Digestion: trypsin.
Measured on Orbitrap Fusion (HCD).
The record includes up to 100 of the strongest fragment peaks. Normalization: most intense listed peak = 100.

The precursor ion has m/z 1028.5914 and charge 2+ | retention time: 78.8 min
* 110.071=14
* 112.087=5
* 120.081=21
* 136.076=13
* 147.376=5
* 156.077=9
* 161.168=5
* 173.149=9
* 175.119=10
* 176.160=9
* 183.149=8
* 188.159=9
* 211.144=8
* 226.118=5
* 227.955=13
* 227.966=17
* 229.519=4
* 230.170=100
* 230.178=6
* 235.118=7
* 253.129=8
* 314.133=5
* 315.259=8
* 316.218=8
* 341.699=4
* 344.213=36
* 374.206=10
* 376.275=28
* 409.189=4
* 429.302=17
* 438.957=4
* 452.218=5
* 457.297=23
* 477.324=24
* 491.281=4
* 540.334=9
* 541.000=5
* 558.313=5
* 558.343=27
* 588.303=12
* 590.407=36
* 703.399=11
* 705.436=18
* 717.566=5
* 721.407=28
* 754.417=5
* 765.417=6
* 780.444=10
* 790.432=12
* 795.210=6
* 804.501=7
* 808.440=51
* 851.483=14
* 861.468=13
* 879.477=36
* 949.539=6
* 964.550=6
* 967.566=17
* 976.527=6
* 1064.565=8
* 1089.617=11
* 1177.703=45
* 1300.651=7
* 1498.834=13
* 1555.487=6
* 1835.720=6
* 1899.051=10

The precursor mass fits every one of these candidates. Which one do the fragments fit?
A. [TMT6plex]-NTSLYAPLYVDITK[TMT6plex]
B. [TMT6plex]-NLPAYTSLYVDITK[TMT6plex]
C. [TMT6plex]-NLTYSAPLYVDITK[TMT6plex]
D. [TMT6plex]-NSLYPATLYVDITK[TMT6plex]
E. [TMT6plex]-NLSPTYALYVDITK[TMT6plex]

(C)

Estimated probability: 0.99
Ion assignments:
136.076,immonium Y
183.149,PL-CO internal
211.144,PL internal
230.170,intact tag
316.218,a1
344.213,b1
374.206,PLY internal
376.275,y1
429.302,a2
457.297,b2
477.324,y2
540.334,b3-H2O
558.343,b3
588.303,PLYVD internal
590.407,y3
703.399,b4-H2O
705.436,y4
721.407,b4
780.444,a5
790.432,b5-H2O
804.501,y5
808.440,b5
851.483,a6
861.468,b6-H2O
879.477,b6
967.566,y6
976.527,b7
1089.617,b8
1177.703,y8
1498.834,y11